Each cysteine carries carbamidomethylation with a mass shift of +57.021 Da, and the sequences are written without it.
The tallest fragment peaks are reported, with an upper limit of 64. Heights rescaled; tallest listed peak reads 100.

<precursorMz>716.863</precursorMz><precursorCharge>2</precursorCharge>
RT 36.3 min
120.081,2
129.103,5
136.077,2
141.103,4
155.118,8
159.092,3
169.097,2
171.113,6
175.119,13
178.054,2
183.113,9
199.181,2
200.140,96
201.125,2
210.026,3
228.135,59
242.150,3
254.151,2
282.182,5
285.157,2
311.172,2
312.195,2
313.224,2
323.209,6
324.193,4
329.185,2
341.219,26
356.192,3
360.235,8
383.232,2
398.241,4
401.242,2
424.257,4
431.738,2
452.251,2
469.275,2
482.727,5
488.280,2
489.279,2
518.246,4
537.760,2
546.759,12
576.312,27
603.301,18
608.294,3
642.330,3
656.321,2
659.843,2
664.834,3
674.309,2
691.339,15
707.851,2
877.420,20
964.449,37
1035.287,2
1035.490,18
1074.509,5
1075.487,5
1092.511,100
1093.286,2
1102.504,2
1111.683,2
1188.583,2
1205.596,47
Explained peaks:
y1	175.119
y3	360.235
y4	489.279
y5	576.312
y6	691.339
y7	877.420
y8	964.449
y8 2+	482.727
y9	1035.490
y9 2+	518.246
y10	1092.511
y10 2+	546.759
y11	1205.596
y11 2+	603.301
y12 2+	659.843
b2	228.135
b3	341.219
b4	398.241
b5	469.275
y6-NH3	674.309
y10-H2O	1074.509
y10-NH3	1075.487
b3-H2O	323.209
b3-NH3	324.193
b5-NH3	452.251
a2	200.140
a3	313.224
int LG	171.113
int LGA	242.150
int LGAS	329.185
imm(W)	159.092
Peptide call: NLLGASWDSEGKR
Posterior probability: 0.99
Next best: none close
Modified residues: none
Share of listed intensity explained: 86%
Backbone bonds with an ion: 11 of 12

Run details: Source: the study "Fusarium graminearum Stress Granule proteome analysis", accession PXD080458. The sample material stems from Fusarium graminearum. Recorded for this sample: extract: stress granule-enriched fraction. Proteolytic enzyme: trypsin. The mass spectrometer used for acquisition was Q Exactive.